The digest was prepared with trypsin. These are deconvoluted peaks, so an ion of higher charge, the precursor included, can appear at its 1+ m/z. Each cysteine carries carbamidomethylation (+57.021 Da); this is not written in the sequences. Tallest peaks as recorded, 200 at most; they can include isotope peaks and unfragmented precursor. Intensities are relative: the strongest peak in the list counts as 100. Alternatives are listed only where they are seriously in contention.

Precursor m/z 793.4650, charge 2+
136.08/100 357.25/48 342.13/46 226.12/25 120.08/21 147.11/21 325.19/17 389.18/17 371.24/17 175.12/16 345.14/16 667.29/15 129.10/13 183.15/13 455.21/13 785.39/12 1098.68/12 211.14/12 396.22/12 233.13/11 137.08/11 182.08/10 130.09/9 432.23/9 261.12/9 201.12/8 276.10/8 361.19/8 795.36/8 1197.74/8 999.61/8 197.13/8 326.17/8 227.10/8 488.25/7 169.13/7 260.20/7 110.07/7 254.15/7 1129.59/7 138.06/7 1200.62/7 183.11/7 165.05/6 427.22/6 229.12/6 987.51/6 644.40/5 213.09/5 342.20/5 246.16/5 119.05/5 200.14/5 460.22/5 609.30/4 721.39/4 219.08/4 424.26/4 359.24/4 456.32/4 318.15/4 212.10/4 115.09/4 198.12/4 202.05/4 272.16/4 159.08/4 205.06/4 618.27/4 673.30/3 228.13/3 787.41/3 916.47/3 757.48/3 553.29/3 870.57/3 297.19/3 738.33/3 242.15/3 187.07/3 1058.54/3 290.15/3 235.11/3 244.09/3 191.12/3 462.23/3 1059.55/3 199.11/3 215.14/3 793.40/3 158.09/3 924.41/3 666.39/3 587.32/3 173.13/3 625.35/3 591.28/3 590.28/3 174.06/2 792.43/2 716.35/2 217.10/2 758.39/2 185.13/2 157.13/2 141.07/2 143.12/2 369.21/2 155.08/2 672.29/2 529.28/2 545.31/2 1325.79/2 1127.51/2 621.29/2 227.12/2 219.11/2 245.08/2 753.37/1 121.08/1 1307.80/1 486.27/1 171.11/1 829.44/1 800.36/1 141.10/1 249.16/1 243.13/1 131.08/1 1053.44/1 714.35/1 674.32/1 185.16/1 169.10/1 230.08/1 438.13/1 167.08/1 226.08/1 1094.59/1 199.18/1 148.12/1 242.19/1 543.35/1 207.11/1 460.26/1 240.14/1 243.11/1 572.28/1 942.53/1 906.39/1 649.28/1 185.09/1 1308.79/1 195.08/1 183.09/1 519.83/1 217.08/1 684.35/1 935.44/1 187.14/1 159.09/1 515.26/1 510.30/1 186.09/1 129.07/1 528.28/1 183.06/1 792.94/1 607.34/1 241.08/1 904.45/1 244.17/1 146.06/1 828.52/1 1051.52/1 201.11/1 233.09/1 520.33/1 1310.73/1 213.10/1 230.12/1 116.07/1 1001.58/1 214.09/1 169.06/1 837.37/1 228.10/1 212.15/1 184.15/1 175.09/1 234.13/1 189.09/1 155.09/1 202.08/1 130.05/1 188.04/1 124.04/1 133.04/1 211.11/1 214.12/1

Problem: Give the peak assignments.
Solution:
* 147.11 = y1
* 260.20 = y2
* 357.25 = y3
* 456.32 = y4
* 543.35 = y5
* 644.40 = y6
* 757.48 = y7
* 870.57 = y8
* 999.61 = y9
* 1098.68 = y10
* 1197.74 = y11
* 261.12 = b2
* 389.18 = b3
* 488.25 = b4
* 587.32 = b5
* 716.35 = b6
* 829.44 = b7
* 942.53 = b8
* 129.10 = y1-18
* 130.09 = y1-17
* 242.19 = y2-18
* 1307.80 = y12-18
* 243.11 = b2-18
* 233.13 = a2
* 361.19 = a3
* 325.19 = internal-PQV
* 342.20 = internal-VEL
* 424.26 = internal-PQVV
* 136.08 = immonium Y
* 137.08 = immonium Y isotope
* 148.12 = y1 isotope
* 234.13 = a2 isotope

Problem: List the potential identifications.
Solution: YPQVVELLTSVPLK 99%

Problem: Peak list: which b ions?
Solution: b2, b3, b4, b5, b6, b7 and b8.